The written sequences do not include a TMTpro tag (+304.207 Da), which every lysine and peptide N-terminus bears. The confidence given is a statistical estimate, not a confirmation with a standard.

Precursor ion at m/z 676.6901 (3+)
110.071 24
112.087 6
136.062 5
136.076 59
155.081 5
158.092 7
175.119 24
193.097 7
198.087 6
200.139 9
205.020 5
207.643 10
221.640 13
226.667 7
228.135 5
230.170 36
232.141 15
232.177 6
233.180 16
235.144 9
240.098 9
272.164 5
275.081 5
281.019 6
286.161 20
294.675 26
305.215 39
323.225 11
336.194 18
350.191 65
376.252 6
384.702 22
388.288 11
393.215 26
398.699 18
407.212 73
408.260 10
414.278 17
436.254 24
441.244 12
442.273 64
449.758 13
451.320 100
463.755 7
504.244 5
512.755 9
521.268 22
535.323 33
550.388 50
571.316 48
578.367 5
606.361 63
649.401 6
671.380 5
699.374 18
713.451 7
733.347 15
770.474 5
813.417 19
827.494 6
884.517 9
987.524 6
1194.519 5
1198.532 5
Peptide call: HEQNIDCGGGYVK [99%]
Modified residues: only the fixed ones
Formula: C75[13C]14H140N20[15N]4O27S
Calculated monoisotopic mass: 2027.0392 Da
Matched intensity: 59%
Cleavages seen: 12 of 12
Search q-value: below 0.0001
Protein: Calreticulin (CALR, P27797)
Residues: 99-111
Protein's organism: Homo sapiens
Fragment annotation:
Imm-H 110.071
Imm-Y 136.076
int. NI-28 200.139
b1(2+) 221.640
int. NI 228.135
int. CGGG 275.081
b2(2+) 286.161
cleaved tag 305.215
b3(2+) 350.191
b4-17(2+) 398.699
b4(2+) 407.212
a1 414.278
b1 442.273
y1 451.320
b5(2+) 463.755
b6-17(2+) 512.755
b6(2+) 521.268
y2 550.388
b2 571.316
a3 671.380
b3 699.374
y3 713.451
y4 770.474
b4 813.417
y5 827.494
y6 884.517
y7 987.524

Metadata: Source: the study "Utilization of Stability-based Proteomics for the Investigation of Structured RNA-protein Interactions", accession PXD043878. This sample is of Homo sapiens origin. Recorded for this sample: strain: LNCaP; material: nuclear lysate. Proteolytic enzyme: trypsin. Recorded with HCD fragmentation (instrument: Orbitrap Exploris 480).